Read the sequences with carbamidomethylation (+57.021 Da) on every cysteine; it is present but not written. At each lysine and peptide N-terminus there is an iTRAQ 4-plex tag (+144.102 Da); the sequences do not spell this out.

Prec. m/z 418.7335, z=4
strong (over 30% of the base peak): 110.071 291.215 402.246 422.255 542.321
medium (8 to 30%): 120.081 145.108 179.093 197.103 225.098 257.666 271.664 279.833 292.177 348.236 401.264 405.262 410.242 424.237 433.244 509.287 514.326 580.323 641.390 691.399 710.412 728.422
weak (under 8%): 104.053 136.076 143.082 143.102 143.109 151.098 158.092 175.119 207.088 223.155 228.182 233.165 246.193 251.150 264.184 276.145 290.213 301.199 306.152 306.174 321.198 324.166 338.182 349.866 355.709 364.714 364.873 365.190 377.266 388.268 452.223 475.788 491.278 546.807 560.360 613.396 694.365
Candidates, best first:
1. FIHVSHLNASMK, 90%
Chemical formula: C70[13C]6H122N20[15N]2O18S | Protein's organism: Mus musculus | Measured neutral mass: 1670.905 Da
Peak identities:
m/z 104.05: immonium M
m/z 110.07: immonium H
m/z 120.08: immonium F
m/z 145.11: cleaved tag
m/z 197.10: int SH-CO
m/z 207.09: int SH-H2O
m/z 223.16: int IH-CO
m/z 225.10: int SH
m/z 251.15: int IH
m/z 264.18: a1
m/z 271.66: b3^2+
m/z 291.22: y1
m/z 292.18: b1
m/z 321.20: b4^2+
m/z 324.17: int HVS
m/z 338.18: int SHL
m/z 355.71: b5-H2O^2+
m/z 364.71: b5^2+
m/z 364.87: b8^3+
m/z 365.19: int HLN
m/z 377.27: a2
m/z 405.26: b2
m/z 422.26: y2
m/z 424.24: b6-H2O^2+
m/z 433.24: b6^2+
m/z 452.22: int SHLN
m/z 491.28: y3-H2O
m/z 509.29: y3
m/z 514.33: a3
m/z 542.32: b3
m/z 546.81: b8^2+
m/z 580.32: y4
m/z 613.40: a4
m/z 641.39: b4
m/z 694.37: y5
m/z 710.41: b5-H2O
m/z 728.42: b5

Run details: This one is from Mus musculus. Sample details: material: sperm; itraq mix: Cmtm4 knockout and wild type. Enzymatic digestion was performed using trypsin. Acquisition instrument: Q Exactive.